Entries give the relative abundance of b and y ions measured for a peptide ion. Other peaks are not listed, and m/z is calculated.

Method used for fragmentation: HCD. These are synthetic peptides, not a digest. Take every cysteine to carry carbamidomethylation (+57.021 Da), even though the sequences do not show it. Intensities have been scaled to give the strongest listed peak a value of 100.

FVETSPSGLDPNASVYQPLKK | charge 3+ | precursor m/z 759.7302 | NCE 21
247.144 | 32 "b2"; 376.187 | 14 "b3"; 477.234 | 8 "b4"; 485.345 | 3 "y4"
564.266 | 13 "b5"; 622.854 | 9 "y11++"; 680.367 | 3 "y12++"; 736.909 | 1 "y13++"
765.420 | 4 "y14++"; 776.466 | 2 "y6"; 808.936 | 4 "y15++"; 857.462 | 100 "y16++"
900.978 | 25 "y17++"; 951.502 | 27 "y18++"; 962.567 | 1 "y8"; 1016.023 | 44 "y19++"
1033.484 | 1 "b10"; 1065.557 | 1 "y20++"; 1066.039 | 1 "b20++"; 1244.700 | 4 "y11"

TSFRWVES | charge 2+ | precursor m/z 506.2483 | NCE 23
106.050 | 25 "y1"; 189.087 | 24 "b2"; 235.092 | 22 "y2"; 339.672 | 4 "b5++"
389.206 | 13 "b6++"; 453.727 | 41 "b7++"; 492.257 | 6 "b4"; 676.341 | 12 "y5"
678.336 | 9 "b5"; 777.404 | 100 "b6"; 823.410 | 42 "y6"; 906.447 | 46 "b7"
910.442 | 13 "y7"

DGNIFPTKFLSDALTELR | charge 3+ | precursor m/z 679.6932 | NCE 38
173.056 | 21 "b2"; 175.119 | 23 "y1"; 287.099 | 100 "b3"; 288.203 | 42 "y2"
400.183 | 15 "b4"; 417.246 | 12 "y3"; 518.293 | 46 "y4"; 547.251 | 5 "b5"
631.377 | 33 "y5"; 646.864 | 12 "y11++"; 697.388 | 4 "y12++"; 702.414 | 59 "y6"
745.914 | 14 "y13++"; 817.441 | 27 "y7"; 819.448 | 10 "y14++"; 873.446 | 1 "b8"
904.473 | 78 "y8"; 1017.557 | 47 "y9"; 1020.515 | 7 "b9"; 1164.626 | 56 "y10"
1292.721 | 11 "y11"; 1393.769 | 10 "y12"; 1490.821 | 3 "y13"

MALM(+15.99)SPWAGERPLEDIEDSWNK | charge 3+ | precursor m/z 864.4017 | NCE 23
203.085 | 12 "b2"; 316.169 | 19 "b3"; 463.204 | 19 "b4"; 550.236 | 12 "b5"
751.368 | 6 "y12++"; 844.400 | 12 "y14++"; 972.958 | 12 "y16++"; 1021.484 | 100 "y17++"
1065.000 | 81 "y18++"; 1138.518 | 56 "y19++"; 1195.060 | 25 "y20++"; 1230.579 | 12 "y21++"

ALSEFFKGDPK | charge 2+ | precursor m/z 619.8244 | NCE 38
147.113 | 24 "y1"; 185.128 | 16 "b2"; 244.166 | 100 "y2"; 272.160 | 5 "b3"
401.203 | 5 "b4"; 416.214 | 4 "y4"; 544.309 | 5 "y5"; 548.271 | 3 "b5"
691.377 | 5 "y6"; 838.446 | 5 "y7"; 880.456 | 2 "b8"; 967.488 | 2 "y8"
995.483 | 8 "b9"; 1054.520 | 7 "y9"

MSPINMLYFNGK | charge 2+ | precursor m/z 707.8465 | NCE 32
147.113 | 6 "y1"; 204.134 | 18 "y2"; 219.080 | 16 "b2"; 316.133 | 4 "b3"
318.177 | 34 "y3"; 429.217 | 4 "b4"; 465.246 | 44 "y4"; 543.260 | 4 "b5"
598.810 | 50 "y10++"; 628.309 | 59 "y5"; 642.326 | 7 "y11++"; 674.300 | 3 "b6"
741.393 | 42 "y6"; 872.433 | 30 "y7"; 986.476 | 100 "y8"; 1099.560 | 24 "y9"
1196.613 | 26 "y10"; 1283.645 | 6 "y11"

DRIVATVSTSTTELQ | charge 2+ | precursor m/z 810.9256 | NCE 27
147.076 | 100 "y1"; 260.160 | 86 "y2"; 272.135 | 5 "b2"; 385.219 | 7 "b3"
389.203 | 8 "y3"; 472.264 | 5 "b9++"; 484.288 | 31 "b4"; 490.251 | 9 "y4"
515.780 | 4 "b10++"; 555.325 | 30 "b5"; 591.298 | 5 "y5"; 656.373 | 28 "b6"
678.330 | 8 "y6"; 681.349 | 10 "b13++"; 737.891 | 12 "b14++"; 755.441 | 49 "b7"
842.473 | 17 "b8"; 866.410 | 7 "y8"; 943.521 | 40 "b9"; 965.479 | 5 "y9"
1030.553 | 20 "b10"; 1066.526 | 6 "y10"; 1131.600 | 20 "b11"; 1137.563 | 3 "y11"
1232.648 | 16 "b12"; 1361.691 | 82 "b13"; 1474.775 | 52 "b14"

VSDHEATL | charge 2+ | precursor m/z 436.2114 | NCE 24
132.102 | 69 "y1"; 187.108 | 8 "b2"; 233.150 | 33 "y2"; 320.140 | 4 "b6++"
370.664 | 15 "b7++"; 439.194 | 6 "b4"; 568.236 | 11 "b5"; 570.288 | 2 "y5"
639.273 | 59 "b6"; 685.315 | 13 "y6"; 740.321 | 100 "b7"; 772.347 | 49 "y7"

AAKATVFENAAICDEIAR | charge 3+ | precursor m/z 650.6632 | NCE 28
143.081 | 2 "b2"; 175.119 | 5 "y1"; 246.156 | 6 "y2"; 342.214 | 3 "b4"
345.203 | 1 "b7++"; 359.240 | 6 "y3"; 382.174 | 13 "y6++"; 409.724 | 5 "b8++"
438.716 | 14 "y7++"; 443.261 | 4 "b5"; 466.745 | 18 "b9++"; 488.283 | 17 "y4"
502.264 | 28 "b10++"; 537.783 | 3 "b11++"; 542.330 | 15 "b6"; 603.310 | 27 "y5"
689.398 | 10 "b7"; 763.340 | 100 "y6"; 818.441 | 15 "b8"; 876.424 | 66 "y7"
904.454 | 1 "y16++"; 932.484 | 13 "b9"; 947.461 | 42 "y8"; 1003.521 | 8 "b10"
1018.499 | 8 "y9"; 1074.558 | 19 "b11"; 1132.542 | 4 "y10"; 1187.642 | 1 "b12"

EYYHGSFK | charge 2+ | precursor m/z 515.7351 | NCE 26
147.113 | 42 "y1"; 288.150 | 28 "y5++"; 293.113 | 43 "b2"; 294.181 | 16 "y2"
369.682 | 53 "y6++"; 381.213 | 14 "y3"; 438.235 | 97 "y4"; 451.214 | 49 "y7++"
456.177 | 2 "b3"; 575.294 | 73 "y5"; 593.235 | 11 "b4"; 650.257 | 4 "b5"
737.289 | 41 "b6"; 738.357 | 100 "y6"; 884.357 | 23 "b7"; 901.420 | 8 "y7"

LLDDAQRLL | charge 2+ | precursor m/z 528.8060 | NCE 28
132.102 | 1 "y1"; 227.175 | 22 "b2"; 245.186 | 1 "y2"; 342.202 | 5 "b3"
401.287 | 5 "y3"; 406.717 | 5 "b7++"; 457.229 | 2 "b4"; 463.259 | 1 "b8++"
472.264 | 3 "y8++"; 529.346 | 8 "y4"; 600.383 | 14 "y5"; 715.410 | 17 "y6"
812.426 | 6 "b7"; 830.437 | 100 "y7"; 925.510 | 2 "b8"; 943.521 | 16 "y8"

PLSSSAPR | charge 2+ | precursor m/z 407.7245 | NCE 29
175.119 | 14 "y1"; 211.144 | 18 "b2"; 272.172 | 3 "y2"; 298.176 | 5 "b3"
359.198 | 2 "y7++"; 430.241 | 6 "y4"; 517.273 | 17 "y5"; 604.305 | 100 "y6"
717.389 | 42 "y7"

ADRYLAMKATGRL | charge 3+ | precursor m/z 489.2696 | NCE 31
132.102 | 7 "y1"; 310.164 | 4 "b5++"; 323.206 | 18 "y6++"; 343.172 | 3 "b3"
345.224 | 10 "y3"; 345.682 | 4 "b6++"; 388.726 | 5 "y7++"; 424.245 | 3 "y8++"
446.272 | 37 "y4"; 475.250 | 3 "b8++"; 506.236 | 4 "b4"; 510.768 | 15 "b9++"
517.309 | 100 "y5"; 561.292 | 2 "b10++"; 619.320 | 16 "b5"; 645.404 | 30 "y6"
690.357 | 51 "b6"; 776.445 | 7 "y7"; 821.397 | 53 "b7"; 847.482 | 2 "y8"
949.492 | 3 "b8"